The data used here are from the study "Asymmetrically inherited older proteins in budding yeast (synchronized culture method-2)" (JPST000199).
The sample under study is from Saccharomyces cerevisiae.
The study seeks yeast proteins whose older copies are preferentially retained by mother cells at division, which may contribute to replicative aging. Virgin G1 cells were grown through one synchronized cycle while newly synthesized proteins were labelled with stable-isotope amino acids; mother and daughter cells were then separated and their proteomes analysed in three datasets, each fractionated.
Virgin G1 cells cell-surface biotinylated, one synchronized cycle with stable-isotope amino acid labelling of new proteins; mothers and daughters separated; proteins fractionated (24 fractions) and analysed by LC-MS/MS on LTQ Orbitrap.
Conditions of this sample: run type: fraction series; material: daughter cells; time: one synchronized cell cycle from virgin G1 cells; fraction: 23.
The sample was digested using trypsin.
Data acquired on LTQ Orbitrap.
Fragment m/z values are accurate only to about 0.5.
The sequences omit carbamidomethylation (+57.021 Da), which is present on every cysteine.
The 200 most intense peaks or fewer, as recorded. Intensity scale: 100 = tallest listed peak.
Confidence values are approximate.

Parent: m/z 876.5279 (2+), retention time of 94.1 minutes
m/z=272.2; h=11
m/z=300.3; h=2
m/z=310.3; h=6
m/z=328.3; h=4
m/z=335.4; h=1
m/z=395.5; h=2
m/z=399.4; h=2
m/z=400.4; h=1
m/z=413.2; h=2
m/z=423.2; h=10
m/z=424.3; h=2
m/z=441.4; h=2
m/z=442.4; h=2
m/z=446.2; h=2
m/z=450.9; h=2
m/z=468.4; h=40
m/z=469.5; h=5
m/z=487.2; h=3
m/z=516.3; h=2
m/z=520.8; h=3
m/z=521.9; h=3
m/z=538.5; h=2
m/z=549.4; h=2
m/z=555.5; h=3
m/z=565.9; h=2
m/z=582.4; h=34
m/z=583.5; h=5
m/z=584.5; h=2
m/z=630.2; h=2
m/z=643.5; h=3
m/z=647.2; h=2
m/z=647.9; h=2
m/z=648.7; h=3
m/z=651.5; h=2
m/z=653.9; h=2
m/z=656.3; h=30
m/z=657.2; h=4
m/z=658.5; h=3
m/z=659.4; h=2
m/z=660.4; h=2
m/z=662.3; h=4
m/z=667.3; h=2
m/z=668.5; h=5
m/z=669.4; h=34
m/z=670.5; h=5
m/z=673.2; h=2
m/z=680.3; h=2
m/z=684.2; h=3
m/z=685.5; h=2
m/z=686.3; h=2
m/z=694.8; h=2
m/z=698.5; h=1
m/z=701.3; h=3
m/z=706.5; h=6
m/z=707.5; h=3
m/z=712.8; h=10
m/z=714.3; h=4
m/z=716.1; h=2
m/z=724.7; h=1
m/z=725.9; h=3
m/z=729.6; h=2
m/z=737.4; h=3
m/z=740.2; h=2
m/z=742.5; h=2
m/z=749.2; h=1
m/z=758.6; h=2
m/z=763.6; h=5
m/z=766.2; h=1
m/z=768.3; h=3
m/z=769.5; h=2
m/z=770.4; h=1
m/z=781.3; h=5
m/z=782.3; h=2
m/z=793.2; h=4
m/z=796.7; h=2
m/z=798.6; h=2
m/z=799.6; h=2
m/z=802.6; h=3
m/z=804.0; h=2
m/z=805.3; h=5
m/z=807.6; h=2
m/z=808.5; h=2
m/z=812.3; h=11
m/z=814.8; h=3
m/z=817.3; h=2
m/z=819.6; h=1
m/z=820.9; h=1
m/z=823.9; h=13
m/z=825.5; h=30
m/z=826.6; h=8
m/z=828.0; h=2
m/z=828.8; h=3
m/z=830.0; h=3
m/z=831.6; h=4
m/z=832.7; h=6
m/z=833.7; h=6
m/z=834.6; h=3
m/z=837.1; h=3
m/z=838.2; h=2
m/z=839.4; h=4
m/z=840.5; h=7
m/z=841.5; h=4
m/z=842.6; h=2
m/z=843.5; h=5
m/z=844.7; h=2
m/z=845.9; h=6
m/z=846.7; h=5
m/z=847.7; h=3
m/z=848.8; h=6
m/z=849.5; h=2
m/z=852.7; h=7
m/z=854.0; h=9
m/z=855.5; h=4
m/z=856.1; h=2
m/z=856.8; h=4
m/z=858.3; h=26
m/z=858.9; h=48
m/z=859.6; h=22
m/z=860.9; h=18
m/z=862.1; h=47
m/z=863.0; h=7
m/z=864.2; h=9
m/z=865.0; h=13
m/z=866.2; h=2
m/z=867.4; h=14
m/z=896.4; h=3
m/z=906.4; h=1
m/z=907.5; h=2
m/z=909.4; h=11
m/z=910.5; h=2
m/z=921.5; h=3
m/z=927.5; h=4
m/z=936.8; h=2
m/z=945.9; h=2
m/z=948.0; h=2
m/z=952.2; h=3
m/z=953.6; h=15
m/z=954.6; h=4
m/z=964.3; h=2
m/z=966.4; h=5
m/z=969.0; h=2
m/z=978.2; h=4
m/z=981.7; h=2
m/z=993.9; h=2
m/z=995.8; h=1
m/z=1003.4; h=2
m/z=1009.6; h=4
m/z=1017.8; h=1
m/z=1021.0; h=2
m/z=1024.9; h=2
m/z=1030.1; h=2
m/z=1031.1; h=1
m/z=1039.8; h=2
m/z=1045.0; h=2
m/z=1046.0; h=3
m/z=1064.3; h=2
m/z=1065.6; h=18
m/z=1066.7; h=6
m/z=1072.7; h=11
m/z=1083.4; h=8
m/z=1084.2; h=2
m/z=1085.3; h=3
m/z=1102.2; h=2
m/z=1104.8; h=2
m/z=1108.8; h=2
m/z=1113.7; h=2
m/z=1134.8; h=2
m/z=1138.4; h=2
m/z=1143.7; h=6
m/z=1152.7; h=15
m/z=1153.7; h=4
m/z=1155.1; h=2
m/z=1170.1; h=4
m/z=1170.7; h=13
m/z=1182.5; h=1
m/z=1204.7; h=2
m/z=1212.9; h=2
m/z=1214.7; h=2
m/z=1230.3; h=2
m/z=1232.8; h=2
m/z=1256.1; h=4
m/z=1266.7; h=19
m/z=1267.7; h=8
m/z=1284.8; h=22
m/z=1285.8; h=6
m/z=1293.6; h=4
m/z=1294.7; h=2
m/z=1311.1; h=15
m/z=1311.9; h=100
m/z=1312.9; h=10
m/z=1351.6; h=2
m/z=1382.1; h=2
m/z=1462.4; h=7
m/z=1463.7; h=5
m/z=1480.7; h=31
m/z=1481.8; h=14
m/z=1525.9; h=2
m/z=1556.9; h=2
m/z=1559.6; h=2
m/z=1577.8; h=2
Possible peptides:
1. IITIPAALQGVSNPVPR[Label:13C(6)]: strong
Modified residues: a heavy SILAC label on R17
Formula: C73[13C]6H136N22O22
Calculated monoisotopic mass: 1751.0401 Da
Precursor mass error: +0.7 ppm
Intensity explained: 19%
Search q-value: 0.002
Residues the ladder does not order: L8-Q9, G10-R17
Marked peaks: 1311.9 is y13, 656.3 is y13++, 867.4 is parent-H2O++, 1072.7 is y10, 712.8 is y14++, 1312.9 is y13 isotope, 423.2 is b4-H2O, 1143.7 is y11, 310.3 is b3-H2O, 662.3 is b7-H2O, 831.6 is y8, 328.3 is b3, 921.5 is b9, 441.4 is b4, 413.2 is a4, 680.3 is b7, 1214.7 is y12, 1525.9 is y15, 424.3 is b4-H2O isotope